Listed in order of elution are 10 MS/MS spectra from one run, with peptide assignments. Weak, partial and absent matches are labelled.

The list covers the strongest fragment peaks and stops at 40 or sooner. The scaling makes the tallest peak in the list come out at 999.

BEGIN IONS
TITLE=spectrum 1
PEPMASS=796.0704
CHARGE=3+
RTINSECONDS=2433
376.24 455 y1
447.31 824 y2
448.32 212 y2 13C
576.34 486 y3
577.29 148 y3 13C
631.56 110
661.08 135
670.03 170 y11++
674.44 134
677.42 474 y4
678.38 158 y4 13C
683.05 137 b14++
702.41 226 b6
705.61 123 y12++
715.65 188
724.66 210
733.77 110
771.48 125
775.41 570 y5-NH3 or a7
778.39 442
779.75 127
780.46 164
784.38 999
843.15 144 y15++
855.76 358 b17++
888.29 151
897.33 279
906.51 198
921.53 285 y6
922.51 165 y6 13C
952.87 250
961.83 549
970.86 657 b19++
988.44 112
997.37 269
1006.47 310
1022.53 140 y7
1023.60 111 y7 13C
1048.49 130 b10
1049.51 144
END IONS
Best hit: ERFGIVTSSAGTGTTEDTEAK[TMT6plex]
Conf.: 90%

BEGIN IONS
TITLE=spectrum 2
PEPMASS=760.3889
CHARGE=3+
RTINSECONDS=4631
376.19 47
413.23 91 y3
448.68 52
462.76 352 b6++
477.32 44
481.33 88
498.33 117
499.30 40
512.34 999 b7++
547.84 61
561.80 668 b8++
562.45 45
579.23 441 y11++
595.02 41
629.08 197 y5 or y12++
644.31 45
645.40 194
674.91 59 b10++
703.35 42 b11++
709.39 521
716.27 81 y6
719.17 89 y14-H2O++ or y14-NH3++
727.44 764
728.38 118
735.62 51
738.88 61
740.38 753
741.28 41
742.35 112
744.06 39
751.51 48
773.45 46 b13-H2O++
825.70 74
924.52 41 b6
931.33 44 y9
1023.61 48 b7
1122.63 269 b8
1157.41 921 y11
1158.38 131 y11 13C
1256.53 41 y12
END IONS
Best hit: [TMT6plex]-YHVPVVVVPEGSASDTHEQ
Conf.: 99%

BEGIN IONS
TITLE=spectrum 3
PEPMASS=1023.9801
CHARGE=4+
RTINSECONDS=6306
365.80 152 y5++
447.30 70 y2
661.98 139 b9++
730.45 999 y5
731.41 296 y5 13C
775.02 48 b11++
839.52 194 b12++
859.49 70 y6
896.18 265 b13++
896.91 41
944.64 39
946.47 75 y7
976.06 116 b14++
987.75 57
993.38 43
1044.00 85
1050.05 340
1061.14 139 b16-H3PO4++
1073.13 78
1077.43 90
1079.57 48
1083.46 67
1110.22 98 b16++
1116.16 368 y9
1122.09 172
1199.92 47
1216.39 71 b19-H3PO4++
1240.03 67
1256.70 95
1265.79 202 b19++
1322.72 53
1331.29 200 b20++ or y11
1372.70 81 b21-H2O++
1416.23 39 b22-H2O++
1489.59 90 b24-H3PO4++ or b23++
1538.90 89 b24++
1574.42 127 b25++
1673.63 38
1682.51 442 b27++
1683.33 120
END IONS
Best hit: [TMT6plex]-ENENIHNQNPEELC[Carbamidomethyl]TS[Phospho]PTLMTSQVASEPGEAK[TMT6plex]
Conf.: 80%
Other candidates: [TMT6plex]-ENENIHNQNPEELC[Carbamidomethyl]T[Phospho]SPTLMTSQVASEPGEAK[TMT6plex] - 5%

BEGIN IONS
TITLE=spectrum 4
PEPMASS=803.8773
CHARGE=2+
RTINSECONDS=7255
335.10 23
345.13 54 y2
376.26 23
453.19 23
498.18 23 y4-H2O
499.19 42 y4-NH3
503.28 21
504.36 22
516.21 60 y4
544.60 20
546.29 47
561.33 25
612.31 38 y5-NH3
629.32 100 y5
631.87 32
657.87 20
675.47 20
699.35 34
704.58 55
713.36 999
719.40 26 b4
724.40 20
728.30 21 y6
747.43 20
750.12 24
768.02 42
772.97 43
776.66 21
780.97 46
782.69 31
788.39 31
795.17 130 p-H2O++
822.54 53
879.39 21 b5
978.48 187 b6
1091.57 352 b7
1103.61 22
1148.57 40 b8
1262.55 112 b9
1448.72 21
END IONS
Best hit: [TMT6plex]-VETC[Carbamidomethyl]C[Carbamidomethyl]VIGNYY
Conf.: 99%

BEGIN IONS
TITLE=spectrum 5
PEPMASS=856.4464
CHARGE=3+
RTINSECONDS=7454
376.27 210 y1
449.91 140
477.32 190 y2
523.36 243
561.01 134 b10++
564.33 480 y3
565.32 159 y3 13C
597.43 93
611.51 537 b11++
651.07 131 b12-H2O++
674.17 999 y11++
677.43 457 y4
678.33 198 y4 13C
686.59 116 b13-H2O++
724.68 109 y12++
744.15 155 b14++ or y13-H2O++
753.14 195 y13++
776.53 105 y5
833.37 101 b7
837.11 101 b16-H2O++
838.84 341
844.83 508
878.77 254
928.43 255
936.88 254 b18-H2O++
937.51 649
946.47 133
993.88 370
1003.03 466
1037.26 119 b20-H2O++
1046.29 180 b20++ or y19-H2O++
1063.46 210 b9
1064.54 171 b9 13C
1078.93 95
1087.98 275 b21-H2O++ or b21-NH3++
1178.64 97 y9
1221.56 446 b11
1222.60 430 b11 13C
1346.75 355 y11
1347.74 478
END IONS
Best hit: [TMT6plex]-AASADSTTEGTPAD[Dehydrated]GFTVLSTK[TMT6plex]
Conf.: 25%
Other candidates: [TMT6plex]-AASADSTTEGTPADGFT[Dehydrated]VLSTK[TMT6plex] - 10%

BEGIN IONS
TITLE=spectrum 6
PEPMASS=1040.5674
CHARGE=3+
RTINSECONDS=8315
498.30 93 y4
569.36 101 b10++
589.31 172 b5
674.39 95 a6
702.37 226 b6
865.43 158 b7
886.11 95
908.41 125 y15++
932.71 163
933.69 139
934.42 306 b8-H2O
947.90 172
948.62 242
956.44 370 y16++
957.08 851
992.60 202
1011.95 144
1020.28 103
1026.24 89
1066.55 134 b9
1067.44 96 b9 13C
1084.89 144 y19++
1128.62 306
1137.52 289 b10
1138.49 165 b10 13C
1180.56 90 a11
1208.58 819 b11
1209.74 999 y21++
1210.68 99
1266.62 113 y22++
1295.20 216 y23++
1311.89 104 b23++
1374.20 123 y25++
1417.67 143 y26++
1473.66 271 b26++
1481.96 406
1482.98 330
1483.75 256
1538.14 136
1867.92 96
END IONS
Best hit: [TMT6plex]-GSGTGIYSNAAPPPVTYQGNLYR[Dimethyl]PLLR
Conf.: 75%

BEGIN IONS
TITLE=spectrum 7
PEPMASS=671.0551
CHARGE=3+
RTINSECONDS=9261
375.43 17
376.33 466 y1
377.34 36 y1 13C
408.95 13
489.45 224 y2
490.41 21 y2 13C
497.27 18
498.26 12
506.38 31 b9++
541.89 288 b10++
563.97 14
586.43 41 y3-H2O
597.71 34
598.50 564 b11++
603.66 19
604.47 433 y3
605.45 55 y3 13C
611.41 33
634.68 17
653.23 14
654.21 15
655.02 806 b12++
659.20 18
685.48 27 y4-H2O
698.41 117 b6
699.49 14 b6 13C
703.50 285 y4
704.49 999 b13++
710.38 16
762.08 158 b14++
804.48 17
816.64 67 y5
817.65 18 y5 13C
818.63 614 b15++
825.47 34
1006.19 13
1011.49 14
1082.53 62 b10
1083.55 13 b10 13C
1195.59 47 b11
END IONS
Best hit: [TMT6plex]-PGGDAAPSEALLVDIK[TMT6plex]
Conf.: 99%

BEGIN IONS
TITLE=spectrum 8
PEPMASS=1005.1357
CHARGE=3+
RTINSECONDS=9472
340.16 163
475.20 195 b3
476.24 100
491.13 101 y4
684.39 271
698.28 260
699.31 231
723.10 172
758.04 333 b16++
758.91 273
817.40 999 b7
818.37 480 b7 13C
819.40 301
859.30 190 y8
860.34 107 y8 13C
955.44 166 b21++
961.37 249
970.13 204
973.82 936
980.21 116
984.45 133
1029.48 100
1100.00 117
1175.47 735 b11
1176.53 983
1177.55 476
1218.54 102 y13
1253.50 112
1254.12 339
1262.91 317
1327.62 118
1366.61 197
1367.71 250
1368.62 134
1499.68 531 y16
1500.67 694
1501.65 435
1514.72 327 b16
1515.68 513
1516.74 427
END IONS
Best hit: [TMT6plex]-GGMPGGMPGGFPGGGAPPSGGASSGPTIEEVD
Conf.: 60%

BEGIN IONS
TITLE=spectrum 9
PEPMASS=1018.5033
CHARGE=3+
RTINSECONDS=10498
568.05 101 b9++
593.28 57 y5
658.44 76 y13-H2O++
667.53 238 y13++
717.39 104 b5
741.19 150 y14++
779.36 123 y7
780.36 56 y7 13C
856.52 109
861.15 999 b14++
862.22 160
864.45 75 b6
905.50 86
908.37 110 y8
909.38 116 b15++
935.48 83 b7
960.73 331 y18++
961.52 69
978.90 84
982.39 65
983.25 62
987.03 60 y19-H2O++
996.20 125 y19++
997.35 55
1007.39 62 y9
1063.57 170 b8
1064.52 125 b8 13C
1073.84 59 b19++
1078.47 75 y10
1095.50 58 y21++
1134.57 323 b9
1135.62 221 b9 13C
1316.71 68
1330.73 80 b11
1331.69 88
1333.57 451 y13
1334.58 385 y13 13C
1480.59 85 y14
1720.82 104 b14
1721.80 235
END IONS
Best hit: [TMT6plex]-TSGELFAQAPVDQFPGTAVESVTDS[Formyl]SR
Conf.: 30%
Other candidates: [TMT6plex]-TSGELFAQAPVDQFPGTAVESVTDSS[Formyl]R - 30%; [TMT6plex]-TSGELFAQAPVDQFPGTAVESVT[Formyl]DSSR - 15%; [TMT6plex]-TSGELFAQAPVDQFPGTAVES[Formyl]VTDSSR - 5%

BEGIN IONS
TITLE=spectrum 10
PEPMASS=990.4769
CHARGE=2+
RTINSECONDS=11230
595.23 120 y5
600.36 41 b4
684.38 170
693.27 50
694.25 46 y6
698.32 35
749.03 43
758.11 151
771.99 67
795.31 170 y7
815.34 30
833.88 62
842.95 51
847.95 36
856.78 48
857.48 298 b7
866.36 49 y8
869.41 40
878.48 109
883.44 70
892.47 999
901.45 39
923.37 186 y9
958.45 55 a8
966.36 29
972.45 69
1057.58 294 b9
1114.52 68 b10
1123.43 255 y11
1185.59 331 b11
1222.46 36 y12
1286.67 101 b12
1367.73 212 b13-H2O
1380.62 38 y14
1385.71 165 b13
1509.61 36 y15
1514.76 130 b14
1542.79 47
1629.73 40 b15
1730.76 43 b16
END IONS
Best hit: [TMT6plex]-AAVEGTVEAGATVES[Formyl]TAC[Carbamidomethyl]
Conf.: 75%

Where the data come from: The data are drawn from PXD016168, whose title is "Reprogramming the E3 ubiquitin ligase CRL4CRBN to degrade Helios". Taxonomy: Homo sapiens. Experimental condition: run type: fraction series; strain: Jurkat; material: cells; health: T-cell acute lymphoblastic leukemia cell line; time: 4 hours; tmt channels: vehicle (DMSO) x3, ALV1 1 µM, ALV2 1 µM; fraction: 2. enzyme=trypsin. Fragmentation: CID; instrument: Orbitrap Fusion Lumos. Expect fragment mass errors of up to 0.5 m/z.